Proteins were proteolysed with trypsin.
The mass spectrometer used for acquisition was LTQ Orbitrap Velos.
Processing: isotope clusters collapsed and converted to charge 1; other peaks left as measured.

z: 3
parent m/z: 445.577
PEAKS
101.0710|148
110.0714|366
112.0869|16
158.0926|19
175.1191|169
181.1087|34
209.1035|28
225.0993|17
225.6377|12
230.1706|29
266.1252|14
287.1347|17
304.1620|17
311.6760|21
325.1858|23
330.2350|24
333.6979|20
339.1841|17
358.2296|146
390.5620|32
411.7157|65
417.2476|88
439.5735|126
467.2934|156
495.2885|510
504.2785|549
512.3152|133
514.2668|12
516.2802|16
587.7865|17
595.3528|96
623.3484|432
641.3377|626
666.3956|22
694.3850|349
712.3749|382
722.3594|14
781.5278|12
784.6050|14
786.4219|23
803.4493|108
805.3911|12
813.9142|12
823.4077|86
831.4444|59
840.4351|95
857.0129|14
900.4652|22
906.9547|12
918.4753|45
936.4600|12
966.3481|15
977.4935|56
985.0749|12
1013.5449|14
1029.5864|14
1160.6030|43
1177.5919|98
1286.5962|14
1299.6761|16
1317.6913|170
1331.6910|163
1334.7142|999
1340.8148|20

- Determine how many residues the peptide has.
  Length: 9 residues.

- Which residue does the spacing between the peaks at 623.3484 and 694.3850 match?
  Gap of 71.0366 observed, consistent with residue mass 71.0371 for alanine (A).

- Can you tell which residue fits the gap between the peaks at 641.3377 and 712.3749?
  The residue mass of alanine (A) is 71.0371, which matches the gap of 71.0372.

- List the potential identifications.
  [+229.1629]-QHQAHSLER - 99%

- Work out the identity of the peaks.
  175.1191: y_1
304.1620: y_2
417.2476: y_3
504.2785: y_4
641.3377: y_5
712.3749: y_6
840.4351: y_7
977.4935: y_8
358.2296: b_1
495.2885: b_2
623.3484: b_3
694.3850: b_4
831.4444: b_5
918.4753: b_6
516.2802: b_7++
1160.6030: b_8
158.0926: y_1-NH3
287.1347: y_2-NH3
823.4077: y_7-NH3
411.7157: y_7-H2O++
339.1841: b_4-NH3++
900.4652: b_6-H2O
1013.5449: b_7-H2O
330.2350: a_1
467.2934: a_2
595.3528: a_3
803.4493: a_5
439.5735: precursor-H2O+++
1334.7142: precursor
181.1087: int. AH-CO
209.1035: int. AH
225.0993: int. HS
266.1252: int. HQ
101.0710: imm. Q
110.0714: imm. H
112.0869: imm. R-NH3
230.1706: tag ion

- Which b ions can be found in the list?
  b1, b2, b3, b4, b5, b6, b7 and b8.

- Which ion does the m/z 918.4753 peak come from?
  The peak at m/z 918.4753 is assigned to b_6, which represents the first 6 residues (QHQAHS), charge 1+.

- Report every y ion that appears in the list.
  y1, y2, y3, y4, y5, y6, y7 and y8.